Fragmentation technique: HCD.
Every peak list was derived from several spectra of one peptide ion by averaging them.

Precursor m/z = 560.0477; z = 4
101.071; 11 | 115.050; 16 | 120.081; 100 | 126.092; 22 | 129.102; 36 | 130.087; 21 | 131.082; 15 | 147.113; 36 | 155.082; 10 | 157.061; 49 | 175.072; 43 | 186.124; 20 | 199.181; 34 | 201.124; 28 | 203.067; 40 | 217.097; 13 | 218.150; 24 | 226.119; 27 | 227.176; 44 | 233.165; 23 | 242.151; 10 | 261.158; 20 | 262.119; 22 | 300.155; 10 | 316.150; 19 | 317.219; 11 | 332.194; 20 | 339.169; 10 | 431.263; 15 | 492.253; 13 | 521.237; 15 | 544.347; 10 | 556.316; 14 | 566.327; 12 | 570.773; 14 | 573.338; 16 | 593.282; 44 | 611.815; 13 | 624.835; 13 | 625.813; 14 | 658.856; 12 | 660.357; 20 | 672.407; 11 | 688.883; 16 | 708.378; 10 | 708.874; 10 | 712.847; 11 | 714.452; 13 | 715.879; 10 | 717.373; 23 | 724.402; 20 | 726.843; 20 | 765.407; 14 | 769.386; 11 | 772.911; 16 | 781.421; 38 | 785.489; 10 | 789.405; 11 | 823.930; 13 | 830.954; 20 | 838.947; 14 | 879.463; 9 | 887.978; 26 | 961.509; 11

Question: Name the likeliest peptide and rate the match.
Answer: SDLFNVNAGIVK(ph)NLVQQVAK, probability 99%

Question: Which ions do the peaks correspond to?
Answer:
* 101.071 = immonium Q
* 120.081 = immonium F
* 129.102 = y(1)-H2O+
* 130.087 = y(1)-NH3+
* 147.113 = y(1)+
* 175.072 = a(2)+
* 201.124 = y(2)-NH3+
* 203.067 = b(2)+
* 218.150 = y(2)+
* 233.165 = int. LF-CO
* 242.151 = int. AGI
* 261.158 = int. LF
* 262.119 = int. FN
* 316.150 = b(3)+
* 317.219 = y(3)+
* 556.316 = y(5)-NH3+
* 573.338 = y(5)+
* 660.357 = y(11)++
* 672.407 = y(6)+
* 688.883 = y(12)++
* 715.879 = y(13)-NH3++
* 717.373 = y(19)+++
* 724.402 = y(13)++
* 726.843 = b(13)++
* 772.911 = y(14)-NH3++
* 781.421 = y(14)++
* 785.489 = y(7)+
* 823.930 = b(15)-H2O++
* 830.954 = y(15)++
* 879.463 = y(16)-NH3++
* 887.978 = y(16)++
* 961.509 = y(17)++

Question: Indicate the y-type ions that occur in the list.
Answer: y1, y2, y3, y5, y6, y7, y11, y12, y13, y14, y15, y16, y17 and y19.

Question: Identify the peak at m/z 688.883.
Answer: At m/z 688.883: y(12)++, corresponding to the last 12 residues (GIVKNLVQQVAK), charge 2+.